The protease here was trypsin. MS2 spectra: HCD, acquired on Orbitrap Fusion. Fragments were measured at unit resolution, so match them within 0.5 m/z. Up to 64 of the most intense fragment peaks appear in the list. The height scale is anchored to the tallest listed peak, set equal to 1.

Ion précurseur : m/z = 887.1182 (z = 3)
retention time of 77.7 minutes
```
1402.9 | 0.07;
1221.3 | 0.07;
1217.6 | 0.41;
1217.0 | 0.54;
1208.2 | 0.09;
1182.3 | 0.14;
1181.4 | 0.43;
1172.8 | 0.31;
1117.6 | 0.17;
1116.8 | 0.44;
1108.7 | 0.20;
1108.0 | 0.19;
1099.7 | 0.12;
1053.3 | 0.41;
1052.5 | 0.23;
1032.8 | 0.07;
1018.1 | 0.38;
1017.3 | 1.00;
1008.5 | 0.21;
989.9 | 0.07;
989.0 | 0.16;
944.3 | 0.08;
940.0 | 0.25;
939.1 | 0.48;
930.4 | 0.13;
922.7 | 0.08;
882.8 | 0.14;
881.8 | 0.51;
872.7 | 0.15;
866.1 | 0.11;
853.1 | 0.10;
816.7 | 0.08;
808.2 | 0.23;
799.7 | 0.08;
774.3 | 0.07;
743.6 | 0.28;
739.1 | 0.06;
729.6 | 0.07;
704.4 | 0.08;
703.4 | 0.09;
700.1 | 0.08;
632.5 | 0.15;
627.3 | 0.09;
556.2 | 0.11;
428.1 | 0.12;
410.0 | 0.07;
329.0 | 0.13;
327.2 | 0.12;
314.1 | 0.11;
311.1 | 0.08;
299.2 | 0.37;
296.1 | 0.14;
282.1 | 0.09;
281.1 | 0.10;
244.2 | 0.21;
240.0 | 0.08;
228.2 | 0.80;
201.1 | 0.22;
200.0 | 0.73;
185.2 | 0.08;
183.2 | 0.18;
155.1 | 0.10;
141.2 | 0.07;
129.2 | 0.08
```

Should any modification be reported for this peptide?
No, none.

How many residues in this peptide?
Its length is 25 residues.

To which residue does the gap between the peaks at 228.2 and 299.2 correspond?
Between the peaks lies a gap of 71.0, matching alanine (A), for which the residue mass is 71.0.

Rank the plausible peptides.
NLAEQAGVDFESPVRETIAPFGSPK
How sure: 99%
Other contenders: nothing close

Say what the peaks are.
y1-H2O 129.2
a2 200.0
b2 228.2
y2 244.2
b3-H2O 281.1
b3 299.2
y3-NH3 or b6++ 314.1
b4 428.1
b5 556.2
b6 627.3
y6 632.5
y13++ 700.1
y7 703.4
b14++ 729.6
y14++ 743.6
y15++ 808.2
b17++ 922.7
y17++ 939.1
y18++ 989.0
y19++ 1017.3
y20++ 1052.5
y21++ 1116.8
y22++ 1181.4
y23++ 1217.0

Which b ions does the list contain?
b2, b3, b4, b5, b6, b14 and b17.

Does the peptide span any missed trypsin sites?
Yes, 1; the enzyme did not cut after R15.

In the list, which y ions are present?
y2, y6, y7, y13, y14, y15, y17, y18, y19, y20, y21, y22 and y23.

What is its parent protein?
Pseudouridine synthase (KEC54_21785, A0AAX3WC06), residues 256 to 280.